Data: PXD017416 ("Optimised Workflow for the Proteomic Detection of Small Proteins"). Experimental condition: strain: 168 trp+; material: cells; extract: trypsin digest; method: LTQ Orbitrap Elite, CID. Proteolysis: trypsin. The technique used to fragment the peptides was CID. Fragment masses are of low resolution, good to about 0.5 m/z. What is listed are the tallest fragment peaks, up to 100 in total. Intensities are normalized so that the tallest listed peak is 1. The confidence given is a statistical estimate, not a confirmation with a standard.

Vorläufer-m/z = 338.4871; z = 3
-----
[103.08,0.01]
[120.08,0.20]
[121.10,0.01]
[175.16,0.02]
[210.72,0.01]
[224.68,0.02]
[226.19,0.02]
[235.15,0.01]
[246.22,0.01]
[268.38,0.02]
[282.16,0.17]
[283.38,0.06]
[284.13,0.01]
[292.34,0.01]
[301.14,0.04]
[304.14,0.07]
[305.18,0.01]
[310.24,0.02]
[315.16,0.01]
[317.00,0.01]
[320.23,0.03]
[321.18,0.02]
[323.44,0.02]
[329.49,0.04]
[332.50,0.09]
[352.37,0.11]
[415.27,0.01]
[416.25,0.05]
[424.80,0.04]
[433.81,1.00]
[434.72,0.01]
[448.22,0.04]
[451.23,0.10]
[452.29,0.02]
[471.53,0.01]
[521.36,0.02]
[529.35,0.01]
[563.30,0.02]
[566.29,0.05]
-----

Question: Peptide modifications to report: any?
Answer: No, nothing to report.

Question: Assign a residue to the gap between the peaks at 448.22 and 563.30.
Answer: Spacing 115.08 -> aspartate (D), residue mass 115.03.

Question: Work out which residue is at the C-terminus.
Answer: R = arginine.

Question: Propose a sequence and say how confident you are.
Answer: {"FYHDFER": 0.99}

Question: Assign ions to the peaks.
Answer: 120.08 imm. F, 224.68 b3(2+), 226.19 y3(2+), 282.16 b4(2+), 304.14 y2, 332.50 parent-H2O(3+), 352.37 y5(2+), 424.80 y6-H2O(2+), 433.81 y6(2+), 448.22 b3, 451.23 y3, 452.29 y3+i, 563.30 b4, 566.29 y4

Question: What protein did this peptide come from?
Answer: Deoxyadenosine/deoxycytidine kinase (dck, P37529), residues 51 to 57.

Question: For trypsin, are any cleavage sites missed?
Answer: Missed cleavages: none.

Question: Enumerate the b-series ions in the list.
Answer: b3 and b4.